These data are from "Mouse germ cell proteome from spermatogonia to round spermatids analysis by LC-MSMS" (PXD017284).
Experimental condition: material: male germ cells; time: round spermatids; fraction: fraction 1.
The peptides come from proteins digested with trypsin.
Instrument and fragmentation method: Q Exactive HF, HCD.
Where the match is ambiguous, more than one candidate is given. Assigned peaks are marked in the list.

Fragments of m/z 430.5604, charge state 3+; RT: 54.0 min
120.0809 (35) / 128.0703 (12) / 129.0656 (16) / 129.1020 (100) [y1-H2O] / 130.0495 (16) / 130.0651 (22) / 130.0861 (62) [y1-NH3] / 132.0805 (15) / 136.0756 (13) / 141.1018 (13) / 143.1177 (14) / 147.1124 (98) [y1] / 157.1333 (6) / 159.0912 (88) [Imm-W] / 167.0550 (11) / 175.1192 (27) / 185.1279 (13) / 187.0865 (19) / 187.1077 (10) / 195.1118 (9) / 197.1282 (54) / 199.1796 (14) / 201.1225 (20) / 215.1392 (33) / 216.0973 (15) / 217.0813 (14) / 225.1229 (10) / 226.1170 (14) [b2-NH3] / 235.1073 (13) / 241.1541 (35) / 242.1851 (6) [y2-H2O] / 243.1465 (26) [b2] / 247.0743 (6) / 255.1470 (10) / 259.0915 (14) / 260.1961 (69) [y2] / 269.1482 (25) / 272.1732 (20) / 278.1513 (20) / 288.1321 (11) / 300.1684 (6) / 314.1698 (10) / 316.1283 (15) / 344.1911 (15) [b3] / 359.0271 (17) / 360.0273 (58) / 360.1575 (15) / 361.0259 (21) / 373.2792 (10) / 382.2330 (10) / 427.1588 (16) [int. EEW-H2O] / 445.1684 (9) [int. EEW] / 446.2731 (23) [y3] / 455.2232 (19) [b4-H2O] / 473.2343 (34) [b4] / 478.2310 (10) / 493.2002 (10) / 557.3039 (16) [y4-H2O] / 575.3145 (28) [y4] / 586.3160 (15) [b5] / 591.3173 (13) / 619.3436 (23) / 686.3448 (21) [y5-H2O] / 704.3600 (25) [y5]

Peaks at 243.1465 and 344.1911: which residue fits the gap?
A gap of 101.0446 fits threonine (T), residue mass 101.0477.

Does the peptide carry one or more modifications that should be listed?
No, none.

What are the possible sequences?
1. KNTELEEWLK [0.99]

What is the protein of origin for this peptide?
Nibrin (Nbn, Q9R207), residues 713 to 722.

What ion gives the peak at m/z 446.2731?
m/z 446.2731 = y3; the last 3 residues (WLK), charge 1+.

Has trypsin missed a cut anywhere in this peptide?
The peptide has 1, after K1.